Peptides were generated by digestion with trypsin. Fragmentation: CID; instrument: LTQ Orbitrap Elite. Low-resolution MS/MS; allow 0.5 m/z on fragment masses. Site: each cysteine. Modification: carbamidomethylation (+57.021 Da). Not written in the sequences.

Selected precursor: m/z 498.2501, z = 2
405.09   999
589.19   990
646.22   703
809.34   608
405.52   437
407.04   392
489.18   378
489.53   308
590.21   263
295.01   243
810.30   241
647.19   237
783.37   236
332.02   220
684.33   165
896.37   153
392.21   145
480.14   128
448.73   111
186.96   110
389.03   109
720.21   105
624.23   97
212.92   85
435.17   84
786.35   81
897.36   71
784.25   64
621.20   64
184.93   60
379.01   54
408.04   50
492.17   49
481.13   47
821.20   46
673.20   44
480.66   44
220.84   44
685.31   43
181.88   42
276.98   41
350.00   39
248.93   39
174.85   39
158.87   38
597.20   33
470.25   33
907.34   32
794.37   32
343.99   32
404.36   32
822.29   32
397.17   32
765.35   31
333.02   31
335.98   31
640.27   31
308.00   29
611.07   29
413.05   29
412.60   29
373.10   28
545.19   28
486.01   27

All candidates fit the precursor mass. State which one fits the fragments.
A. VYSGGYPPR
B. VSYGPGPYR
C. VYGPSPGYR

B, VSYGPGPYR. b and y ions that find a matching peak: 9 for A, 14 for B and 5 for C.

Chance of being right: 0.99
Ion assignments: y7++ 405.09, y5+ 589.19, y6+ 646.22, y7+ 809.34, b4+ 407.04, precursor-H2O++ 489.18, y5+ 13C 590.21, y5++ 295.01, y7+ 13C 810.30, y6+ 13C 647.19, b3-H2O+ 332.02, y8+ 896.37, y8++ 448.73, b2+ 186.96, b4-H2O+ 389.03, y3+ 435.17, y8+ 13C 897.36, b4+ 13C 408.04, y4+ 492.17, b8+ 821.20, b3+ 350.00, b8+ 13C 822.29, b7-H2O+ 640.27